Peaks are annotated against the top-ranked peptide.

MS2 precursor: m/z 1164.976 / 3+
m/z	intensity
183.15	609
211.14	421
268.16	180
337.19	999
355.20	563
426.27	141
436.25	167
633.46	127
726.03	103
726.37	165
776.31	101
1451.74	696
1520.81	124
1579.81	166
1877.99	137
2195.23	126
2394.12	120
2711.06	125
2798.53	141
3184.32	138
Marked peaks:
* 1451.74 = y12
* 726.37 = y12++
* 1579.81 = y13
* 211.14 = b2
* 268.16 = b3
* 355.20 = b4
* 337.19 = b4-H2O
* 436.25 = b5-H2O
* 183.15 = a2
* 426.27 = int. ALLQ
Putative peptide: [Delta:H(2)C(2)]-ALGSVGPVDLLVNNAAVALLQPFLEVTKEAFDR [40%] / anything else [60%]
Precursor neutral mass: 3491.906 Da

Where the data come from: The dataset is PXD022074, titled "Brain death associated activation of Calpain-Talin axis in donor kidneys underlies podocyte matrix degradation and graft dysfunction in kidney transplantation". The sample is from Homo sapiens. Recorded for this sample: run type: fraction series; material: kidney cortex biopsy, pooled; fraction: gel slice 19. Enzyme: trypsin. Measurements were performed with Q Exactive HF as the instrument.